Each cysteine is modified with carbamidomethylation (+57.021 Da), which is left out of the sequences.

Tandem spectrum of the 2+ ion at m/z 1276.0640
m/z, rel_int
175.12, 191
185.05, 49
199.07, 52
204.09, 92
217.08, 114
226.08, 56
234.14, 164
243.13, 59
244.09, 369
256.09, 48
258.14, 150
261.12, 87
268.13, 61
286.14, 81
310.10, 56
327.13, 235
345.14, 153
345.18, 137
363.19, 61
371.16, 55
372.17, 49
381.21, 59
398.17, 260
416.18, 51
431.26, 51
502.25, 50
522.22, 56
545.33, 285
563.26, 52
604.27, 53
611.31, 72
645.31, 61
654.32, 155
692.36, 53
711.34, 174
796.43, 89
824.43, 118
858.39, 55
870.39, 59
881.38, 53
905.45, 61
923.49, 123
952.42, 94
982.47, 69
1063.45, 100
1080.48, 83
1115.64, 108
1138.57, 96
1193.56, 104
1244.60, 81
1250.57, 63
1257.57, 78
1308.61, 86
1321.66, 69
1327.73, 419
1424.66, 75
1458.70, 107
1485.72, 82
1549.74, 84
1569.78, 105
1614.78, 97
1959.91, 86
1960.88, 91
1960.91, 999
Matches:
1) DQTASELEEYKIQM(ox)EETFESK | 90%
Molecular formula: C108H167N25O44S | Monoisotopic mass: 2550.1319 Da | Mass error: -7.2 ppm | Explained intensity: 26% | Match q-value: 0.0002 | Protein's organism: Schistosoma mansoni | Residues whose order the peaks leave open: D1-Q2, S5-K11, I12-F18, S20-K21
Ions assigned: b(2)-H2O at 226.08; y(2) at 234.14; b(2) at 244.09; b(3)-H2O at 327.13; b(3) at 345.14; y(3)-H2O at 345.18; y(3) at 363.19; b(4)-H2O at 398.17; b(4) at 416.18; y(8)-CH4SO at 952.42; y(9)-CH4SO at 1080.48; y(10)-CH4SO at 1193.56; y(10) at 1257.57; y(11)-CH4SO at 1321.66

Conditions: The sample material stems from Schistosoma mansoni. Sample details: material: male posterior third (back end); time: adult, 45 days after mouse infection; sex: male. Digested with trypsin.